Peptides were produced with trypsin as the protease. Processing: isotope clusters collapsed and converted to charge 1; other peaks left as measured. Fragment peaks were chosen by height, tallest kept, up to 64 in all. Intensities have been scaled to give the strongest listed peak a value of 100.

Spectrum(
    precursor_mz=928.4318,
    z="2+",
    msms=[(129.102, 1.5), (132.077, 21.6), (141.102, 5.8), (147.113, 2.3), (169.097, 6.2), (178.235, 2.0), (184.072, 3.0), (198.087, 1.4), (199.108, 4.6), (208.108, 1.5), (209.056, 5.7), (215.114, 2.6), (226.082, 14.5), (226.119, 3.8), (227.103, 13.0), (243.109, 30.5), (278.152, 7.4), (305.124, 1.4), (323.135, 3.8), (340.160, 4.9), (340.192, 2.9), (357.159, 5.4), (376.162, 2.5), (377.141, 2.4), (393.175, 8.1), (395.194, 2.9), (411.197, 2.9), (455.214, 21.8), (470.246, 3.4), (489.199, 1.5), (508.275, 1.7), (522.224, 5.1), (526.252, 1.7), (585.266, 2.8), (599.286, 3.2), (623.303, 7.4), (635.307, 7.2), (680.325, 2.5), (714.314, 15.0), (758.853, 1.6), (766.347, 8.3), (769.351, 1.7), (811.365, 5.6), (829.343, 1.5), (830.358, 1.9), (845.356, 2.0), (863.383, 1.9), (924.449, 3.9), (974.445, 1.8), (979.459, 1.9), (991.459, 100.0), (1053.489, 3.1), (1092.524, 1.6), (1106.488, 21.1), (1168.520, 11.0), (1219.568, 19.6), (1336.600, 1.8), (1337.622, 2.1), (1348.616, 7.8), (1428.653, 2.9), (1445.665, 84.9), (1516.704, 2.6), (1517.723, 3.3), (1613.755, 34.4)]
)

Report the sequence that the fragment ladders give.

The precursor appears at m/z 928.4318 with charge 2+; its neutral mass is 1854.849 Da.

y series, C-terminal end first, starting from the mass of water plus a proton (19.018):
y1 147.113: +128.095 = K
y2 278.152: +131.039 = M
y3 393.175: +115.023 = D
y4 522.224: +129.049 = E
y5 635.307: +113.083 = L/I
y6 766.347: +131.040 = M
y8 991.459: +225.112 = a gap consistent with P + Q
y9 1106.488: +115.029 = D
y10 1219.568: +113.080 = L/I
y11 1348.616: +129.048 = E
y12 1445.665: +97.049 = P
y13 1516.704: +71.039 = A
y14 1613.755: +97.051 = P
Gap between the last y ion and the whole peptide (MH+): 242.10 = a gap consistent with N + Q

b ladder, starting at 1.007 for a proton, read from the N-terminus:
b2 243.109: +242.102 = a gap consistent with N + Q
b3 340.160: +97.051 = P
b4 411.197: +71.037 = A

These singly charged ions give only part of the sequence: <gap 242.102>PAPELD<gap 225.112>MLEDMK. Each L may be isoleucine.

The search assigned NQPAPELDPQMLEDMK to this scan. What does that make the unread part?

Gap 242.102 -> NQ (242.102)
Gap 225.112 -> PQ (225.111)
Calculated mass 1854.849 Da; observed 1854.849 Da.

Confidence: confident
Peak labels: 129.102 [y1-H2O]; 141.102 [internal PA-CO]; 147.113 [y1]; 169.097 [internal PA]; 199.108 [internal PE-CO]; 215.114 [a2]; 226.082 [b2-NH3]; 226.119 [internal QP]; 227.103 [internal PE]; 243.109 [b2]; 278.152 [y2]; 323.135 [b3-NH3]; 340.160 [b3]; 357.159 [internal PQM]; 393.175 [y3]; 395.194 [internal PAPE]; 411.197 [b4]; 455.214 [internal PELD]; 470.246 [internal PQML]; 489.199 [internal MLED]; 508.275 [internal PAPEL]; 522.224 [y4]; 599.286 [internal PQMLE]; 623.303 [internal PAPELD]; 635.307 [y5]; 680.325 [internal PELDPQ]; 714.314 [internal PQMLED]; 758.853 [y13++]; 766.347 [y6]; 991.459 [y8]; 1106.488 [y9]; 1219.568 [y10]; 1348.616 [y11]; 1445.665 [y12]; 1516.704 [y13]; 1613.755 [y14]